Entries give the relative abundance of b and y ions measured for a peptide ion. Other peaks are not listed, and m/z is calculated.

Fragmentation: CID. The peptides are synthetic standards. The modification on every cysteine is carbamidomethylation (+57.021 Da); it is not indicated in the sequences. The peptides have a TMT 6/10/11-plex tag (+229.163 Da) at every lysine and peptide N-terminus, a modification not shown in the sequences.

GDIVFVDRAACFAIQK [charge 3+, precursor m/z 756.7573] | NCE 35
287.192=2 (b1);
376.276=24 (y1);
402.219=37 (b2);
504.334=20 (y2);
515.303=11 (b3);
566.322=12 (b8++);
614.371=21 (b4);
617.418=19 (y3);
637.359=5 (b10++);
647.369=100 (y9++);
688.456=19 (y4);
704.882=15 (y10++);
717.374=10 (b11++);
761.440=9 (b5);
790.908=12 (b12++);
826.427=27 (b13++);
827.951=19 (y12++);
835.524=11 (y5);
860.508=10 (b6);
877.485=21 (y13++);
882.969=19 (b14++);
934.027=58 (y14++);
946.998=5 (b15++);
975.535=37 (b7);
991.540=8 (y15++);
995.555=10 (y6);
1066.592=6 (y7);
1137.629=10 (y8);
1273.710=3 (b10);
1293.730=1 (y9)

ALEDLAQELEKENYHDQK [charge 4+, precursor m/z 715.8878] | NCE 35
252.671=6 (y2++);
301.207=19 (b1);
345.180=8 (y6+++);
376.276=53 (y1);
378.714=31 (y4++);
388.195=6 (y7+++);
414.291=19 (b2);
460.245=11 (y5++);
504.334=83 (y2);
507.280=22 (y8+++);
517.267=14 (y6++);
543.334=28 (b3);
550.295=33 (y9+++);
581.788=8 (y7++);
587.989=28 (y10+++);
619.361=81 (y3);
631.004=14 (y11+++);
658.361=100 (b4);
673.690=25 (y12+++);
697.369=97 (y13+++);
735.063=39 (y14+++);
748.063=42 (b15+++);
756.420=36 (y4);
760.417=33 (y8++);
771.445=53 (b5);
773.406=19 (y15+++);
786.406=53 (b16+++);
816.420=14 (y16+++);
824.938=36 (y9++);
829.092=22 (b17+++);
842.482=56 (b6);
849.988=17 (b11++);
854.115=8 (y17+++);
881.480=39 (y10++);
914.509=53 (b12++);
919.484=6 (y5);
946.002=44 (y11++);
970.541=22 (b7);
971.530=67 (b13++);
1010.031=22 (y12++);
1033.526=8 (y6);
1045.550=14 (y13++);
1053.062=67 (b14++);
1099.583=22 (b8);
1102.092=11 (y14++);
1159.605=6 (y15++);
1162.569=8 (y7);
1179.105=6 (b16++);
1212.667=6 (b9);
1341.710=6 (b10)

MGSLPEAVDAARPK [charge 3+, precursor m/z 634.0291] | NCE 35
188.642=1 (y1++);
237.168=2 (y2++);
315.218=2 (y3++);
350.737=2 (y4++);
361.211=8 (b1);
376.276=11 (y1);
386.256=100 (y5++);
418.232=5 (b2);
443.769=3 (y6++);
473.328=70 (y2);
493.303=3 (y7++);
505.264=16 (b3);
528.822=35 (y8++);
593.343=2 (y9++);
618.348=48 (b4);
641.869=22 (y10++);
698.411=6 (y11++);
700.467=7 (y4);
714.379=24 (b12++);
715.401=9 (b5);
741.927=6 (y12++);
762.906=4 (b13++);
770.438=44 (y13++);
771.504=29 (y5);
844.444=27 (b6);
886.531=10 (y6);
915.481=13 (b7);
985.599=4 (y7);
1014.549=6 (b8);
1056.636=4 (y8);
1129.576=36 (b9);
1200.613=1 (b10);
1271.650=2 (b11);
1282.732=11 (y10)